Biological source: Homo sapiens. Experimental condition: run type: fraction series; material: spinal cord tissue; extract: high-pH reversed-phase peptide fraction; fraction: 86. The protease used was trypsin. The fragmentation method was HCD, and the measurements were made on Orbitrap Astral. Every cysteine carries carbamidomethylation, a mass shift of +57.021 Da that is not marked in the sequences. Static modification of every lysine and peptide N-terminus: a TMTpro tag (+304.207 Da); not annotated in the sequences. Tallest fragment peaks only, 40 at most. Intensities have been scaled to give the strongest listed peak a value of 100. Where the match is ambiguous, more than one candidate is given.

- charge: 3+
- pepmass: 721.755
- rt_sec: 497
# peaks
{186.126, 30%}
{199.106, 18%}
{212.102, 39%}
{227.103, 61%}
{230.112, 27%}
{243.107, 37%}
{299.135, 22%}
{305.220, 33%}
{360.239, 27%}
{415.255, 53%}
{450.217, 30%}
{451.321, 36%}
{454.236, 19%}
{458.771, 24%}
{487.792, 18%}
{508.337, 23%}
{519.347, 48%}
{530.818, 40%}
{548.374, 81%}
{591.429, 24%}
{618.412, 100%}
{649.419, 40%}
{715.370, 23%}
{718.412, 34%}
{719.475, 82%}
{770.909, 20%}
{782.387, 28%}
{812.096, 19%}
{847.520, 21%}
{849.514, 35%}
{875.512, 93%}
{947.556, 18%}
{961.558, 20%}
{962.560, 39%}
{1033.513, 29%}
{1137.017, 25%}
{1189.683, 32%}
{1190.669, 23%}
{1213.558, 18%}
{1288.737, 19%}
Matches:
1) LTVTQNVEVPETPK (prob. 0.99)
Mods: only the fixed ones
Formula: C84[13C]14H165N19[15N]4O30
Cleavages seen: 10 of 13
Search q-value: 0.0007
Species: Homo sapiens
Observed mass: 2162.243 Da
Fragment ions: 199.106 internal-TP | 212.102 internal-TQ-18 | 227.103 internal-PE | 230.112 internal-TQ | 243.107 internal-QN | 451.321 y_1 | 487.792 y_6^2 | 519.347 b_2 | 548.374 y_2 | 618.412 b_3 | 649.419 y_3 | 719.475 b_4 | 847.520 b_5 | 875.512 y_5 | 961.558 b_6 | 1189.683 b_8 | 1288.737 b_9